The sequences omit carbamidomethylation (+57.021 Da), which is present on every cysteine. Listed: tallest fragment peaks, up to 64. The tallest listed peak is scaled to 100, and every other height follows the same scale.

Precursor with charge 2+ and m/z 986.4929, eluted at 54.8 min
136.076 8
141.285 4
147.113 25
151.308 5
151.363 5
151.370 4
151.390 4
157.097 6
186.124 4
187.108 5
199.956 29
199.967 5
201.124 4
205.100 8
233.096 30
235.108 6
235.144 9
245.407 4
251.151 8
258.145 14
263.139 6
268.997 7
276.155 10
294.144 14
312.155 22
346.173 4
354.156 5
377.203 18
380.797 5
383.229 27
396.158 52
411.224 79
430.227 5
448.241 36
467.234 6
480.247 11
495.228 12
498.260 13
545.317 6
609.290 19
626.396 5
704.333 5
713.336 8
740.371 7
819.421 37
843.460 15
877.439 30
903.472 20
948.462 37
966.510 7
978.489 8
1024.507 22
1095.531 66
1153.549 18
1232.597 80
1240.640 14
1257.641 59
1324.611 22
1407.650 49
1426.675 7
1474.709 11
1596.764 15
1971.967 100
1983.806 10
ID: [-17.0265]-QTVVSEIHFEGNTVATEK
Certainty: near certain, 99%
Calculated mass: 1970.9585 Da; Mass error: +6.4 ppm; Share of listed intensity explained: 67%; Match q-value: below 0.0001; Neutral mass: 1970.971 Da
Identified fragments:
- 1971.97: prec
- 1232.60: y11
- 411.22: b4
- 1095.53: y10
- 1407.65: b13-H2O
- 948.46: y9
- 819.42: y8
- 448.24: y4
- 877.44: b8
- 383.23: a4
- 147.11: y1
- 1024.51: b9
- 312.16: b3
- 1324.61: b12
- 609.29: b6-H2O
- 1153.55: b10
- 377.20: y3
- 258.15: y2-H2O
- 294.14: b3-H2O
- 498.26: b5
- 480.25: b5-H2O
- 1474.71: y13
- 276.16: y2
- 713.34: b13^2
- 251.15: internal IH
- 704.33: b13-H2O^2
- 430.23: y4-H2O
- 187.11: internal VS
- 201.12: internal TV

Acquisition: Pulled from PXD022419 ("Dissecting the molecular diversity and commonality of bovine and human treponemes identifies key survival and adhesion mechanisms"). Sample details: organism: Treponema phagedenis; material: cell pellet. Cleavage enzyme: trypsin. Source instrument: Q Exactive.